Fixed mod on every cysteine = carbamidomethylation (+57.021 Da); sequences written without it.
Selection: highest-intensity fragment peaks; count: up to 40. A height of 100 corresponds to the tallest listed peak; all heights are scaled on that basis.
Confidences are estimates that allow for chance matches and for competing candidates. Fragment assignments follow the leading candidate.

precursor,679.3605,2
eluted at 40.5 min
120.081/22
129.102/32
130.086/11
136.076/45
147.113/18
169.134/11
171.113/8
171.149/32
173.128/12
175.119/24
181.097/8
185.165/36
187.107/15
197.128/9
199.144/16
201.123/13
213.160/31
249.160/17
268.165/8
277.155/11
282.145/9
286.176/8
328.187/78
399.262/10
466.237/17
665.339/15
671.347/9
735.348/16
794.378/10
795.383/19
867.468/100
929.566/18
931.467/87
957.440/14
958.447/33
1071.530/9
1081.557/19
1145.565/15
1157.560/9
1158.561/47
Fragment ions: 175.119 y1, 185.165 a2, 213.160 b2, 328.187 b3, 466.237 y9^2+, 671.347 y7-CH4SO, 735.348 y7, 867.468 y9-CH4SO, 931.467 y9, 1081.557 y11-CH4SO, 1145.565 y11
Top candidate: IVDVPVGEGM(ox)LGR (favoured)

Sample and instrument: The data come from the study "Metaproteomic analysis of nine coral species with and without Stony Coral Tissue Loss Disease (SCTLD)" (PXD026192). Recorded for this sample: organism: Meandrina meandrites; material: coral nubbin (tissue with skeleton). Proteolysis was carried out with trypsin. Source instrument: Orbitrap Fusion Lumos.